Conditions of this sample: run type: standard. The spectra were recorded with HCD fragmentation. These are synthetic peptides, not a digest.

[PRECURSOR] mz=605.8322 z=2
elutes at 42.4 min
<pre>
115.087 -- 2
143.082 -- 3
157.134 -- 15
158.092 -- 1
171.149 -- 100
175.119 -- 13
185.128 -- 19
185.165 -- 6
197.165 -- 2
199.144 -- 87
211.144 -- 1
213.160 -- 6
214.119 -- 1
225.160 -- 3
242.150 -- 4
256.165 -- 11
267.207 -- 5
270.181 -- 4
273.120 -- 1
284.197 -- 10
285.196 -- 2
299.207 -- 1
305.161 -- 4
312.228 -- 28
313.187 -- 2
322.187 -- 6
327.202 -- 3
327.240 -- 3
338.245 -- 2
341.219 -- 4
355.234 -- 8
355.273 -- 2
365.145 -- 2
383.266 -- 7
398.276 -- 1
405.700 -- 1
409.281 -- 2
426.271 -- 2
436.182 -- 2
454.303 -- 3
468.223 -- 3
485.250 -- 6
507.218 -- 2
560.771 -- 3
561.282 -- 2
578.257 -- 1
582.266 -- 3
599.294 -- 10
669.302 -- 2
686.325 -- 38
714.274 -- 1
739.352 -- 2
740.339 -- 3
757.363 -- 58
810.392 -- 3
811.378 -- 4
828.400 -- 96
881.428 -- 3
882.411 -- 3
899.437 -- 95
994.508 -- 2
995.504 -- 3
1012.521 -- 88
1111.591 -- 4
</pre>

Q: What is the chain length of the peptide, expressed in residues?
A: It has 11 residues.

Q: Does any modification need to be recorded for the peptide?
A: Nope.

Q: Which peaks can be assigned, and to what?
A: y1 +R (175.119); y2 +F (322.187); y3 +Y (485.250); y4 +N (599.294); y5 +S (686.325); y6 +A (757.363); y7 +A (828.400); y8 +A (899.437); y9 +L (1012.521); y10 +V (1111.591); b2 +VV (199.144); b3 +L (312.228); b4 +A (383.266); b5 +A (454.303); y1-NH3 (158.092); y2-NH3 (305.161); y3-NH3 (468.223); y4-NH3 (582.266); y5-NH3 (669.302); y6-H2O (739.352); y6-NH3 (740.339); y7-H2O (810.392); y7-NH3 (811.378); y7-H2O^2 (405.700); y8-H2O (881.428); y8-NH3 (882.411); y9-H2O (994.508); a2 (171.149); a4 (355.273); internal-AA-CO (115.087); internal-AA (143.082); internal-LA-CO (157.134); internal-LA (185.128); internal-VL-CO (185.165); internal-VL (213.160); internal-AAA (214.119); internal-LAA (256.165); internal-ASN (273.120); internal-VLA (284.197); internal-LAAA (327.202); internal-VLAA (355.234); internal-SNY (365.145); internal-ASNY (436.182)

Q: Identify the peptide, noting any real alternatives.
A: VVLAAASNYFR [confident, 99%]

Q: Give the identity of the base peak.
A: The peak at m/z 171.149 is a2: the first 2 residues (VV), charge 1+, minus CO.

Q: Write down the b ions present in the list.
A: b2, b3, b4 and b5.

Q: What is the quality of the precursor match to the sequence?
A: We calculate m/z 605.8326, so the error is -0.6 ppm.

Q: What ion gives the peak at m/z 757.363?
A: Assignment for m/z 757.363: y6, i.e. the last 6 residues (ASNYFR), charge 1+.